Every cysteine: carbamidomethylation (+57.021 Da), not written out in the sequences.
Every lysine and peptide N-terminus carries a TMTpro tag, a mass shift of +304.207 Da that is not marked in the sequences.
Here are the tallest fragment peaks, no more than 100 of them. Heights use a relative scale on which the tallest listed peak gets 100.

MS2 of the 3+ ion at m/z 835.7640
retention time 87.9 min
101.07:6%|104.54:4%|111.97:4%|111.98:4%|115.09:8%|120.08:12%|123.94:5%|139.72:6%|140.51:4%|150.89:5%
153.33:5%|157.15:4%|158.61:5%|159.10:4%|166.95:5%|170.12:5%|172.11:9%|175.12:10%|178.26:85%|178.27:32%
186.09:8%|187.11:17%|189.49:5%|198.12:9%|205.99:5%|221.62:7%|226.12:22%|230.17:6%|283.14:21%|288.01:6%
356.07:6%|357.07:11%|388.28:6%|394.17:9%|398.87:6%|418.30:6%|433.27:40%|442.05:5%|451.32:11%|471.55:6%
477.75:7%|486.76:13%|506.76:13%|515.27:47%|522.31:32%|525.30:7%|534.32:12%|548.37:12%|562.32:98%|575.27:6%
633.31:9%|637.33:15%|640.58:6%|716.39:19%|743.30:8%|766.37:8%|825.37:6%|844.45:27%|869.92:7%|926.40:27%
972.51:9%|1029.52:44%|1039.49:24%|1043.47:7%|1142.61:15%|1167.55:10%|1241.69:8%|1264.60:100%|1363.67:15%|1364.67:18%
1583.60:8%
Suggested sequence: QEPGQQGIVPQLCEDLFSR [very strong]
Molecular formula: C102[13C]7H174N28[15N]2O35S
Precursor mass error: +1.9 ppm
Share of listed intensity explained: 58%
Backbone bonds with an ion: 15 of 18
Organism: Mus musculus
Neutral mass: 2504.270 Da
Order not fixed by the main ion series: P3-G4, L16-S18
Assignments: Q immonium = 101.07; F immonium = 120.08; y1 = 175.12; GQ internal = 186.09; PQ-CO internal = 198.12; PQ internal = 226.12; PGQ internal = 283.14; b1 = 433.27; y4 = 522.31; a2 = 534.32; b2 = 562.32; y9-H2O^2 = 575.27; y5 = 637.33; b4 = 716.39; PQLCED internal = 743.30; y6 = 766.37; b5 = 844.45; y7 = 926.40; b6 = 972.51; b7 = 1029.52; y8 = 1039.49; b8 = 1142.61; y9 = 1167.55; b9 = 1241.69; y10 = 1264.60; y11 = 1363.67; y11 isotope = 1364.67

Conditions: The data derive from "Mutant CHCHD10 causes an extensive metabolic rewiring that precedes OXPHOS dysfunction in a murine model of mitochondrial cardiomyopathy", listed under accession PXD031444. Sample organism: Mus musculus. Conditions of this sample: material: heart. Proteins were digested with trypsin. Spectra were acquired by HCD fragmentation; the instrument was Orbitrap Fusion Lumos.